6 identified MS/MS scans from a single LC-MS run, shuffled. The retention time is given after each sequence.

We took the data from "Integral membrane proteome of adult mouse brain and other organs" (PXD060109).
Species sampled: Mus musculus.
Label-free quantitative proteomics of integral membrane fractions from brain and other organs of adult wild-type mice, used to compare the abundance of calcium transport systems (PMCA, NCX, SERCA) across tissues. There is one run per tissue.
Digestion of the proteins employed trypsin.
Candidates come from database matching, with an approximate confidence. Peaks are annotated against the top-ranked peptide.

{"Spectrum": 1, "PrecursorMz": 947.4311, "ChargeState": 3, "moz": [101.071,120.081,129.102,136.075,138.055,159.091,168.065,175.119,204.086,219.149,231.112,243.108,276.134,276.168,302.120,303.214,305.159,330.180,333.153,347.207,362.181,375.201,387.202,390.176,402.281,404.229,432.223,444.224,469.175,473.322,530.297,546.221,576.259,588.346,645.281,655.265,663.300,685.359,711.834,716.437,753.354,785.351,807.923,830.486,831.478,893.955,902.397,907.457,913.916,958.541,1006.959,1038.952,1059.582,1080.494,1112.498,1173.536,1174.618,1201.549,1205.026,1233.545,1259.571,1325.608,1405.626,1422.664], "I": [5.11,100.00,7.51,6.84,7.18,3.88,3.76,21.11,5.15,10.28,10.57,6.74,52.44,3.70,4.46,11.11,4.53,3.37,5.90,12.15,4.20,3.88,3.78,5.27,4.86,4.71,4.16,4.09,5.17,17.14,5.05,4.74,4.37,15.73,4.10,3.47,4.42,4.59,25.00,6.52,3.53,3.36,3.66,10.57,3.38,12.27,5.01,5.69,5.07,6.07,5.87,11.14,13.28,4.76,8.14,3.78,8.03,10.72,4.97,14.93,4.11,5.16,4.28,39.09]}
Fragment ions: a2 101.071, imm. F 120.081, imm. Y 136.075, imm. W 159.091, y1 175.119, int QN 243.108, b3 276.134, y2 303.214, int GQF 333.153, a4 347.207, b4 375.201, int GGQF 390.176, y3 402.281, a5 404.229, b5 432.223, int SAYM[+15.9949] 469.175, y4 473.322, y9 2+ 530.297, y5 588.346, y11 2+ 663.300, y12 2+ 711.834, y6 716.437, y13-CH4SO 2+ 753.354, y13 2+ 785.351, y7 830.486, y15 2+ 902.397, y8 958.541, y17-CH4SO 2+ 1006.959, y17 2+ 1038.952, y9 1059.582, y18-CH4SO 2+ 1080.494, y18 2+ 1112.498, y10 1174.618, y21-CH4SO 2+ 1201.549, y20 2+ 1205.026, y21 2+ 1233.545, y11 1325.608, y12-NH3 1405.626, y12 1422.664
Ranking:
1. AGFVGGQFWSAYM[+15.9949]PC[+47.9847]DTQNKDAVKR	90%
Retention time: 105.9 min

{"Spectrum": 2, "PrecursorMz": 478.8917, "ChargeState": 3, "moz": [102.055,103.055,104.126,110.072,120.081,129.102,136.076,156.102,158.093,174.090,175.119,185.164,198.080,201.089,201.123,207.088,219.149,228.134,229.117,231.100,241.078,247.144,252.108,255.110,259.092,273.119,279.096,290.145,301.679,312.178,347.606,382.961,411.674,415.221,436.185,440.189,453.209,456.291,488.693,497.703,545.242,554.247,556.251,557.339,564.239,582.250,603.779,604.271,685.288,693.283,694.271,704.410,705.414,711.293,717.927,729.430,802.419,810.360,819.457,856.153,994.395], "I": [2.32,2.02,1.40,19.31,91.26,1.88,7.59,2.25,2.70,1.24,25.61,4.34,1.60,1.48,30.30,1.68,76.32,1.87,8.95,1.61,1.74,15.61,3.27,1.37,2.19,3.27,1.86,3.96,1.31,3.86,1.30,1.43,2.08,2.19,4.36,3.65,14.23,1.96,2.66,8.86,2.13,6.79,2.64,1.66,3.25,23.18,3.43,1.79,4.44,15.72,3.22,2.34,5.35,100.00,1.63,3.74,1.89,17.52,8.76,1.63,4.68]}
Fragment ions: imm. E 102.055, imm. H 110.072, y1-NH3 158.093, y1 175.119, a2 201.123, b2 229.117, y2 312.178, y6 2+ 411.674, y7 2+ 440.189, y8-H2O 2+ 488.693, y8 2+ 497.703, y9-H2O 2+ 545.242, y9 2+ 554.247, y4 556.251, y10 2+ 603.779, y5 685.288, y8 994.395
Ranking:
1. DIVLN[+0.9840]GHEDEHR	99%
Retention time: 47.1 min

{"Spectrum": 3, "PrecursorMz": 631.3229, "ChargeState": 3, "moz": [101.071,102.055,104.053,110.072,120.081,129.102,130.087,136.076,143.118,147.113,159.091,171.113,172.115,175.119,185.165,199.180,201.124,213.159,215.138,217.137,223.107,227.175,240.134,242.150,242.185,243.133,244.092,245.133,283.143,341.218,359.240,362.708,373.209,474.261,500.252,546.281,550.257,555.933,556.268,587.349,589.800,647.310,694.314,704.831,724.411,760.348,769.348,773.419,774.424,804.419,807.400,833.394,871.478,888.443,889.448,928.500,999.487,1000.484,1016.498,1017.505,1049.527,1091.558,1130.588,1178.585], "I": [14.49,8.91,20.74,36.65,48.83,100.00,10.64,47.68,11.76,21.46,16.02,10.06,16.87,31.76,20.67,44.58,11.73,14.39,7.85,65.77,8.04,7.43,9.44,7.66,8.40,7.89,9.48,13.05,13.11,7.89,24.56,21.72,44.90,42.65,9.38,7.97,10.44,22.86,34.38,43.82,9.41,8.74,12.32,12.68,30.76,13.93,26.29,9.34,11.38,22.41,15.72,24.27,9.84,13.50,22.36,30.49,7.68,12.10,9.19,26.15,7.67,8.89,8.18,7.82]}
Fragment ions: imm. E 102.055, imm. H 110.072, imm. F 120.081, imm. Y 136.076, y1 175.119, a2 199.180, b2 227.175, int LK 242.185, y3 359.240, y6 2+ 362.708, y4 474.261, y9 2+ 546.281, y14 3+ 555.933, y14 3+ 13C 556.268, y5 587.349, y10 2+ 589.800, y11 2+ 647.310, y12 2+ 704.831, y6 724.411, y13-H2O 2+ 760.348, y13 2+ 769.348, y14 2+ 833.394, y7 871.478, y8 928.500, y9 1091.558, y10 1178.585
Ranking:
1. LLKEDDSYGFHLN[+0.9840]AIR	99%
Retention time: 96.5 min

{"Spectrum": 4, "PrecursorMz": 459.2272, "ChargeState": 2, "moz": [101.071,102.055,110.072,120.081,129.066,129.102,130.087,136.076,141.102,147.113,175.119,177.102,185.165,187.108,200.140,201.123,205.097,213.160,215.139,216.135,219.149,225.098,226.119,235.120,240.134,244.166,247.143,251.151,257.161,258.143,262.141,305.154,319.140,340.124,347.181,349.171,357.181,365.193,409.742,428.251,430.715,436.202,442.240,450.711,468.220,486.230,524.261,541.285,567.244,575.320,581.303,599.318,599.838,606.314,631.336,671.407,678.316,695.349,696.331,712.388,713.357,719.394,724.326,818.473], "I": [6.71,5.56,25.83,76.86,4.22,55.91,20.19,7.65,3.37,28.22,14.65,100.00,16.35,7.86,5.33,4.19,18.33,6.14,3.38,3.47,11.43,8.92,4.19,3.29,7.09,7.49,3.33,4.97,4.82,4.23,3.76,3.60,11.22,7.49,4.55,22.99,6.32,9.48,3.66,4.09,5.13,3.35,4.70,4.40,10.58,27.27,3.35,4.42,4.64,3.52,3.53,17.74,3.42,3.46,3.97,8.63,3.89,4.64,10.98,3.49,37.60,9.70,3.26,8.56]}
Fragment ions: imm. H 110.072, imm. F 120.081, y1-H2O 129.102, y1-NH3 130.087, y1 147.113, a2 177.102, b2 205.097, int HS 225.098, int LH 251.151, y2 262.141, b3 319.140, int HSD 340.124, y3 349.171, y6 2+ 357.181, int NLH 365.193, y7 2+ 430.715, p-NH3 2+ 450.711, y4-H2O 468.220, y4 486.230, y5-H2O 581.303, y5 599.318, y6-H2O 695.349, y6-NH3 696.331, y6 713.357
Ranking:
1. GFNLHSDK	99%
Retention time: 53.0 min

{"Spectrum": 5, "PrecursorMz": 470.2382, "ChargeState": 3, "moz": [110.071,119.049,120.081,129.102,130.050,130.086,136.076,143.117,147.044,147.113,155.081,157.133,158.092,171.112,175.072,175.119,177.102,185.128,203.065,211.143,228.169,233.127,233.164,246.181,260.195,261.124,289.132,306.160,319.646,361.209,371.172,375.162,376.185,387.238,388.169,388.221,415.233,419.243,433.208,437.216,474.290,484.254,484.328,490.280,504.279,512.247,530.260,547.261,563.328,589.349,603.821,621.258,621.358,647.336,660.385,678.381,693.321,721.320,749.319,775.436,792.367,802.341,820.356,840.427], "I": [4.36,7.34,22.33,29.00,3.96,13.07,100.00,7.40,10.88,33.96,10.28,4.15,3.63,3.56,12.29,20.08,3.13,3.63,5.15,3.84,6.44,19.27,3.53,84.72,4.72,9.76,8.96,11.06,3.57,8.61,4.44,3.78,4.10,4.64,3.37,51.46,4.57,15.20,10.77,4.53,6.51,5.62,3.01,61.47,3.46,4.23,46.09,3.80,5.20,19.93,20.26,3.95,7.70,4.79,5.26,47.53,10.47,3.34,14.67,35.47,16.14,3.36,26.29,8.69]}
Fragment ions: imm. F 120.081, y1-NH3 158.092, a2 175.072, y1 175.119, b2 203.065, y2-NH3 289.132, y2 306.160, b6 2+ 375.162, int VAIM 415.233, y3 419.243, y4 490.280, int FRDQ 547.261, y5 589.349, y10 2+ 603.821, b5 621.258, y11 2+ 647.336, y6 660.385, a6 721.320, b6 749.319, a7 792.367, b7-H2O 802.341, b7 820.356
Ranking:
1. DSFRDQAVAIMR	99%
Retention time: 85.2 min

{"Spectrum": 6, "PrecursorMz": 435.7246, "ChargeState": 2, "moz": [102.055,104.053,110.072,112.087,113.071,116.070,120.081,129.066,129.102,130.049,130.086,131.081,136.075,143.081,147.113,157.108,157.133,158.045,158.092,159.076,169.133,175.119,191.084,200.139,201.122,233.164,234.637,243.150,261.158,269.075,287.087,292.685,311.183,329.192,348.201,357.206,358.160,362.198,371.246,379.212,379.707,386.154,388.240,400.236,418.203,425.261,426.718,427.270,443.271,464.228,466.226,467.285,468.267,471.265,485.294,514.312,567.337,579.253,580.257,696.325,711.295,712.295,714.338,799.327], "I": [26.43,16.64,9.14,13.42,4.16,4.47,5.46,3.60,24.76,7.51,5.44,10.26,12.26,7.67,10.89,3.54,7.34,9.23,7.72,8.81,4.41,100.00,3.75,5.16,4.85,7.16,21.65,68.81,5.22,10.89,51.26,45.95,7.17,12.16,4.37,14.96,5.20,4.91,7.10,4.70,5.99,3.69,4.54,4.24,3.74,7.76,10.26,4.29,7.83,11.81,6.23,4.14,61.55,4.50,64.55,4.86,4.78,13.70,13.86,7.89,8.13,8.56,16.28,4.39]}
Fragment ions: imm. E 102.055, imm. R-NH3 112.087, a1 130.049, y1-H2O 157.108, b1 158.045, y1-NH3 158.092, y1 175.119, y4-NH3 2+ 234.637, y4 2+ 243.150, b2-H2O 269.075, b2 287.087, y5 2+ 292.685, int PGR 311.183, y6-H2O 2+ 348.201, y6 2+ 357.206, a3 358.160, b3 386.154, y3 388.240, p-H2O 2+ 426.718, y4-H2O 467.285, y4-NH3 468.267, y4 485.294, y5-NH3 567.337, b6 696.325
Ranking:
1. [+27.9949]-EEVPGRR	90%
Retention time: 30.6 min